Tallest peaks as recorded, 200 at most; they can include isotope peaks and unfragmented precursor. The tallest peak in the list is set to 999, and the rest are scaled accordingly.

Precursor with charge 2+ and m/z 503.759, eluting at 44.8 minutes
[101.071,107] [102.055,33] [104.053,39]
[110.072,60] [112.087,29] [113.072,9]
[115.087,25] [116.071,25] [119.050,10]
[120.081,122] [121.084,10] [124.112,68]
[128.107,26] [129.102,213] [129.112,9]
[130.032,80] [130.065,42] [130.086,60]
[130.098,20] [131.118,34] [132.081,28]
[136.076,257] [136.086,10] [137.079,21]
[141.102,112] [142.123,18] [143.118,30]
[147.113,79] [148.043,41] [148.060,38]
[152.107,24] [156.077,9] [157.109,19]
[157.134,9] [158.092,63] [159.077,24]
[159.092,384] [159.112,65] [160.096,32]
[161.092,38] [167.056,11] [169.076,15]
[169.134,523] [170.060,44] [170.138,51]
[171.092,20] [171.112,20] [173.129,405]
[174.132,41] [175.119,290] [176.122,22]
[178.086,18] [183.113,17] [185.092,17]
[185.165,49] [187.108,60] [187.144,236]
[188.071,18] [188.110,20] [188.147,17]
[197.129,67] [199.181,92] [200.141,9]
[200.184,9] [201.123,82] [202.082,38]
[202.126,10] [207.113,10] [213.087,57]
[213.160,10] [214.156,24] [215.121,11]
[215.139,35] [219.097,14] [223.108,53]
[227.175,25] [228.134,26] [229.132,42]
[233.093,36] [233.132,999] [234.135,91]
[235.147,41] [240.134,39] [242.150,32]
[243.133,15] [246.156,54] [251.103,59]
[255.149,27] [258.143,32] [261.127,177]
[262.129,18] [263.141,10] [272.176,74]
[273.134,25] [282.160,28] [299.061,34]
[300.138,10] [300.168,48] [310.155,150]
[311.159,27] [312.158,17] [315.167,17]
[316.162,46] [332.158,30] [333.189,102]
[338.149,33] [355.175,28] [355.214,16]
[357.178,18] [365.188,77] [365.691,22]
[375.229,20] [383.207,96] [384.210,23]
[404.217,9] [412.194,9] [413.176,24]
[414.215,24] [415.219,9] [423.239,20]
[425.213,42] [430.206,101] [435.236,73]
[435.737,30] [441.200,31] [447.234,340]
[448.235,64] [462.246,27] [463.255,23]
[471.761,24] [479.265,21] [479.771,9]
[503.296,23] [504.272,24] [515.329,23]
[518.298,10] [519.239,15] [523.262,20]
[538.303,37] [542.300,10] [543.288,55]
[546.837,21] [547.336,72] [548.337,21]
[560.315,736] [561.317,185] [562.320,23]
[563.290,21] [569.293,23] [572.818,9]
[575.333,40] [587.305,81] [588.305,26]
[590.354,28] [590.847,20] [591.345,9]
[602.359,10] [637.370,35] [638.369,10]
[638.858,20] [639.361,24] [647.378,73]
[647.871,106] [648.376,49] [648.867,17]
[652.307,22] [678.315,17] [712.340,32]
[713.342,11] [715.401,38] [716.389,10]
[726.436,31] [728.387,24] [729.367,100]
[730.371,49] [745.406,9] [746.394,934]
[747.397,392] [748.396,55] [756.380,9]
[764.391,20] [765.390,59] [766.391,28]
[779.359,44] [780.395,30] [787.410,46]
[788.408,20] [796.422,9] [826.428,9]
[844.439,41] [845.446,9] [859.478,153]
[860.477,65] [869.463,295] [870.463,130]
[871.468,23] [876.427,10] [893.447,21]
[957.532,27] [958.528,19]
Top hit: M[+15.9949]LWLNSAR (0.99)
Mods: oxidation on M1; Chemical formula: C44H71N13O12S; Share of listed intensity explained: 47%; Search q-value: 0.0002; Source protein: High mobility group protein D (HmgD, Q05783); Precursor neutral mass: 1005.503 Da; Peptide ends: one end was not made by the enzyme
Peak annotations: 175.119 y1; 246.156 y2; 333.189 y3; 447.234 y4; 560.315 y5; 746.394 y6; 859.478 y7; 261.127 b2; 157.109 y1-H2O; 158.092 y1-NH3; 229.132 y2-NH3; 316.162 y3-NH3; 430.206 y4-NH3; 542.300 y5-H2O; 543.288 y5-NH3; 728.387 y6-H2O; 729.367 y6-NH3; 365.188 y6-NH3(2+); 197.129 b2-CH4SO; 383.207 b3-CH4SO; 233.132 a2; 471.761 p-CH4SO(2+); 159.077 internal SA; 200.141 internal LN-CO; 202.082 internal NS; 228.134 internal LN; 315.167 internal LNS; 414.215 internal WLN; 104.053 immonium M; 112.087 immonium R-NH3; 159.092 immonium W; 160.096 immonium W 13C; 176.122 y1 13C; 234.135 a2 13C; 262.129 b2 13C; 365.691 y6-NH3(2+) 13C; 384.210 b3-CH4SO 13C; 415.219 internal WLN 13C; 448.235 y4 13C; 561.317 y5 13C; 562.320 y5 13C2; 730.371 y6-NH3 13C; 747.397 y6 13C; 748.396 y6 13C2; 860.477 y7 13C

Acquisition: The material is from Drosophila melanogaster. The digestion used trypsin. The peptide ions were fragmented by HCD; the mass spectrometer was Q Exactive.